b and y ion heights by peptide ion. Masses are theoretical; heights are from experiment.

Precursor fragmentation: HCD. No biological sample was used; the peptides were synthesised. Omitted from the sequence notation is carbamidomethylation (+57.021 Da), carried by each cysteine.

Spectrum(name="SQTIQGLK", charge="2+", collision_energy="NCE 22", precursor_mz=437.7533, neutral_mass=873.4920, ions=[(147.113,60,"y1"),(216.098,519,"b2"),(317.146,70,"b3"),(317.218,80,"y3"),(394.237,40,"y7++"),(445.277,80,"y4"),(558.361,150,"y5"),(659.409,999,"y6"),(728.394,10,"b7")])

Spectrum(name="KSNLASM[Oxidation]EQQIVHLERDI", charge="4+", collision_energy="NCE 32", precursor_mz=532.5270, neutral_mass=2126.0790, ions=[(132.102,440,"y1"),(216.134,40,"b2"),(257.653,70,"b5++"),(301.169,50,"b6++"),(330.177,180,"b3"),(374.687,20,"b7++"),(391.711,310,"y6++"),(403.230,80,"y3"),(417.567,20,"y10+++"),(439.208,50,"b8++"),(441.246,190,"y7++"),(443.261,609,"b4"),(497.788,190,"y8++"),(509.593,70,"y12+++"),(514.298,400,"b5"),(532.273,999,"y4"),(538.603,70,"y13+++"),(561.817,330,"y9++"),(601.330,210,"b6"),(625.846,250,"y10++"),(645.357,330,"y5"),(673.343,140,"b12++"),(690.367,589,"y11++"),(748.366,90,"b7"),(763.885,100,"y12++"),(782.416,470,"y6"),(798.414,50,"b14++"),(807.401,160,"y13++"),(877.408,40,"b8"),(881.484,250,"y7"),(994.568,90,"y8"),(1122.627,40,"y9")])

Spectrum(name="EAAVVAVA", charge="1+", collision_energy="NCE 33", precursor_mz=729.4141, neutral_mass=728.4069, ions=[(189.123,190,"y2"),(201.087,200,"b2"),(272.124,929,"b3"),(371.193,999,"b4"),(470.261,539,"b5"),(541.298,519,"b6")])

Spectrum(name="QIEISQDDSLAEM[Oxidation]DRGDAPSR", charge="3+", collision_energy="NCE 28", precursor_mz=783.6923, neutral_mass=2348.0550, ions=[(175.119,60,"y1"),(242.150,140,"b2"),(262.151,20,"y2"),(359.204,30,"y3"),(371.193,150,"b3"),(379.699,40,"y7++"),(430.241,400,"y4"),(484.277,20,"b4"),(510.730,30,"y9++"),(575.251,50,"y10++"),(602.289,40,"y6"),(610.770,80,"y11++"),(667.312,20,"y12++"),(710.828,190,"y13++"),(758.390,50,"y7"),(768.341,220,"y14++"),(825.855,320,"y15++"),(889.884,220,"y16++"),(933.400,999,"y17++"),(960.418,10,"b17++"),(989.942,290,"y18++"),(1054.464,490,"y19++"),(1111.005,30,"y20++")])

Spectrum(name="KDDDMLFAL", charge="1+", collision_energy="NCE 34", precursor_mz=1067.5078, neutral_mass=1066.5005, ions=[(132.102,40,"y1"),(244.129,470,"b2"),(359.156,659,"b3"),(474.183,899,"b4"),(605.224,569,"b5"),(718.308,999,"b6"),(865.376,679,"b7"),(936.413,539,"b8")])

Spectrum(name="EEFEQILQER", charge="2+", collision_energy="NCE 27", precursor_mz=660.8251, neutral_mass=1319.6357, ions=[(175.119,110,"y1"),(259.092,370,"b2"),(304.162,240,"y2"),(393.727,40,"y6++"),(406.161,100,"b3"),(432.220,519,"y3"),(458.248,20,"y7++"),(531.783,110,"y8++"),(535.203,60,"b4"),(545.304,999,"y4"),(658.388,619,"y5"),(663.262,70,"b5"),(776.346,60,"b6"),(786.447,599,"y6"),(889.430,20,"b7"),(915.489,350,"y7"),(1062.558,340,"y8")])

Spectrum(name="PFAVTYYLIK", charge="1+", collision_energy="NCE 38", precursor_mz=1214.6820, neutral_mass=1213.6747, ions=[(147.113,80,"y1"),(245.128,619,"b2"),(260.197,80,"y2"),(316.166,999,"b3"),(373.281,30,"y3"),(415.234,210,"b4"),(516.282,70,"b5"),(536.344,30,"y4"),(679.345,60,"b6"),(699.408,10,"y5"),(842.408,20,"b7")])

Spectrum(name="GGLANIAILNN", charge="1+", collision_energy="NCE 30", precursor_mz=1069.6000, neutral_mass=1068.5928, ions=[(228.134,662,"b3"),(247.104,375,"y2"),(299.171,887,"b4"),(360.188,250,"y3"),(413.214,325,"b5"),(526.298,912,"b6"),(597.336,999,"b7"),(710.420,787,"b8")])

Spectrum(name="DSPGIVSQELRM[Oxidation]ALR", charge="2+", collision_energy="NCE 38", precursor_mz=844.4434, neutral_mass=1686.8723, ions=[(175.119,999,"y1"),(288.203,125,"y2"),(357.140,666,"b4"),(359.240,208,"y3"),(470.225,208,"b5"),(569.293,83,"b6"),(743.414,83,"y13++"),(786.930,458,"y14++"),(1182.611,42,"b11")])